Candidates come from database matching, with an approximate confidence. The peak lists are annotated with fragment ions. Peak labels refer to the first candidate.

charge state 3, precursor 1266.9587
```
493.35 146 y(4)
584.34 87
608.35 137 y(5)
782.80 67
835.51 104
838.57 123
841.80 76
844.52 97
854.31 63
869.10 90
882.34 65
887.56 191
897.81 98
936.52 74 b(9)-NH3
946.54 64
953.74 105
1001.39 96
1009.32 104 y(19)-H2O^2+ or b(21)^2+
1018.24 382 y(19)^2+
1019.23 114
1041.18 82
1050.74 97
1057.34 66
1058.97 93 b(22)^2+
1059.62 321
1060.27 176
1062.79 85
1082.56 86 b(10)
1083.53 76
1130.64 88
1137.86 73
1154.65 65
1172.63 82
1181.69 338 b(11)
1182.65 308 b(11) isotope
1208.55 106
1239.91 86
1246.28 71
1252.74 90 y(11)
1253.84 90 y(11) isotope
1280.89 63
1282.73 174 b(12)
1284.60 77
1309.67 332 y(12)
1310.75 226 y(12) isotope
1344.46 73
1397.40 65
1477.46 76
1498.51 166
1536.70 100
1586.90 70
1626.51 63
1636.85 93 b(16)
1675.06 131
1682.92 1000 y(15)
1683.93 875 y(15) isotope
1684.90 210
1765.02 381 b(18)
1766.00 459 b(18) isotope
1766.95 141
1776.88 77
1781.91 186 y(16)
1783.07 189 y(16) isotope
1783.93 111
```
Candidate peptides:
1) THVPYGAQVEVTPGEAGAPGVVPFEGPYAEIAN[Deamidated]QAFK - 75%
2) THVPYGAQVEVTPGEAGAPGVVPFEGPYAEIANQ[Deamidated]AFK - 10%
Positional isomers that this scan does not fully resolve.

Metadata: The specimen is from Cutibacterium granulosum DSM 20700. The digesting enzyme was trypsin. Which instrument and fragmentation? Orbitrap Fusion Lumos and CID. MS2 resolution: low (0.5 m/z tolerance).